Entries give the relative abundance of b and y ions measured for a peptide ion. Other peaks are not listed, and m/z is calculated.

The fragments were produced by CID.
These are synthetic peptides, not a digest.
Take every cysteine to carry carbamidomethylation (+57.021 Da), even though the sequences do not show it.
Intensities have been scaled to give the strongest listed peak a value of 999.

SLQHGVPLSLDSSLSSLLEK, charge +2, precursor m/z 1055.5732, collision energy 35
389.239	20	y3+
466.241	40	b4+
502.324	10	y4+
523.262	90	b5+
589.356	10	y5+
622.331	410	b6+
676.388	30	y6+
761.399	10	b15++
789.472	20	y7+
794.446	10	y15++
804.915	20	b16++
832.468	60	b8+
861.457	10	b17++
876.504	20	y8+
891.486	180	y17++
919.500	30	b9+
955.515	30	y18++
963.536	120	y9+
982.520	30	b19++
1012.057	10	y19++
1032.584	40	b10+
1078.563	50	y10+
1147.611	90	b11+
1191.647	30	y11+
1234.643	10	b12+
1278.679	80	y12+
1391.763	20	y13+
1434.759	30	b14+
1488.816	999	y14+
1521.791	20	b15+
1587.884	50	y15+
1644.905	130	y16+
1721.907	20	b17+
1781.964	20	y17+
1834.991	20	b18+

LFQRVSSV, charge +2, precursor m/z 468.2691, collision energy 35
205.118	263	y2+
261.160	329	b2+
274.164	53	y5++
292.150	105	y3+
338.193	53	y6++
366.214	53	b6++
389.218	66	b3+
391.219	131	y4+
409.730	999	b7++
411.727	131	y7++
545.319	145	b4+
547.320	197	y5+
644.388	329	b5+
675.378	999	y6+
731.420	513	b6+
818.452	223	b7+
822.447	158	y7+

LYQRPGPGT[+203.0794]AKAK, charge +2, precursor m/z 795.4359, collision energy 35
346.245	60	y3+
358.198	20	b6++
405.213	60	b3+
417.282	120	y4+
438.245	20	y7++
561.314	999	b4+
587.299	30	b9++
593.333	90	y10++
657.362	110	y11++
658.367	80	b5+
686.865	100	b11++
715.389	130	b6+
722.383	819	b12++
738.894	130	y12++
778.430	180	y6+
869.463	50	b8+
875.483	50	y7+
1029.557	480	y9+
1173.590	150	b9+
1185.659	70	y10+
1244.627	120	b10+
1313.717	50	y11+
1372.722	300	b11+
1443.759	60	b12+

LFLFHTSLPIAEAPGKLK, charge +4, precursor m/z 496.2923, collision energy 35
261.160	110	b2+
271.687	50	y5++
307.205	40	y6++
341.878	50	y10+++
407.245	20	y8++
480.271	20	b8++
487.952	70	y14+++
512.313	50	y10++
528.797	10	b9++
536.975	80	y15+++
542.366	120	y5+
568.856	290	y11++
574.670	999	y16+++
585.340	110	b10++
612.372	40	y12++
613.403	30	y6+
620.858	20	b11++
623.693	300	y17+++
662.895	40	y13++
685.379	40	b12++
731.425	20	y14++
742.446	10	y7+
813.483	20	y8+
959.535	20	b8+

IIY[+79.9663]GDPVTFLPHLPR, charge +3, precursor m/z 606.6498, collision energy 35
175.119	20	y1+
227.175	90	b2+
261.661	60	y4++
272.172	90	y2+
310.187	190	y5++
366.729	40	y6++
385.256	100	y3+
440.264	110	y7++
470.205	190	b3+
490.787	140	y8++
522.315	160	y4+
527.227	50	b4+
540.322	130	y9++
588.848	999	y10++
619.367	899	y5+
642.253	140	b5+
646.362	60	y11++
674.872	60	y12++
717.347	30	b12++
732.452	130	y6+
739.306	10	b6+
773.889	50	b13++
796.387	919	y13++
838.375	160	b7+
852.929	110	y14++
879.520	80	y7+
939.422	60	b8+
980.568	100	y8+
1086.491	120	b9+
1199.575	30	b10+

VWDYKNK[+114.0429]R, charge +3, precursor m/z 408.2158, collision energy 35
286.155	140	b2+
330.201	30	y4++
401.182	30	b3+
411.733	40	y5++
469.246	999	y6++
531.300	50	y3+
562.286	709	y7++

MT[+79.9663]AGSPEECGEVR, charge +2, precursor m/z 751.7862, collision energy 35
274.187	70	y2+
313.062	50	b2+
375.166	20	y6++
384.099	40	b3+
403.230	20	y3+
439.687	30	y7++
441.120	40	b4+
460.251	80	y4+
488.214	90	y8++
528.152	50	b5+
531.730	100	y9++
560.240	40	y10++
595.759	80	y11++
620.282	160	y5+
625.205	40	b6+
686.266	60	y12++
878.367	30	y7+
883.290	10	b8+
975.420	999	y8+
1043.321	20	b9+
1062.452	100	y9+
1119.474	170	y10+
1190.511	80	y11+
1229.385	10	b11+
1328.453	20	b12+

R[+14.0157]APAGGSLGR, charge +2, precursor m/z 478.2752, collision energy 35
175.119	220	y1+
232.140	90	y2+
234.140	10	b5++
242.161	120	b2+
245.143	20	y5++
262.651	10	b6++
306.167	40	b7++
309.172	20	y7++
345.224	70	y3+
357.698	470	y8++
362.709	50	b8++
391.219	50	b9++
393.217	330	y9++
410.251	90	b4+
432.257	130	y4+
467.272	120	b5+
489.278	70	y5+
524.294	140	b6+
546.299	150	y6+
611.326	370	b7+
617.337	130	y7+
714.389	999	y8+
724.410	470	b8+
781.432	500	b9+
785.426	430	y9+

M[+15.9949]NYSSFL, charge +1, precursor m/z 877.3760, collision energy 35
262.086	110	b2+
425.149	819	b3+
453.234	40	y4+
512.181	290	b4+
599.213	270	b5+
616.298	210	y5+
730.341	60	y6+
746.281	999	b6+

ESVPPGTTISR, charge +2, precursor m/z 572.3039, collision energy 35
316.150	10	b3+
414.732	999	y8++
464.267	50	y9++
476.283	30	y4+
731.405	50	y7+
828.457	160	y8+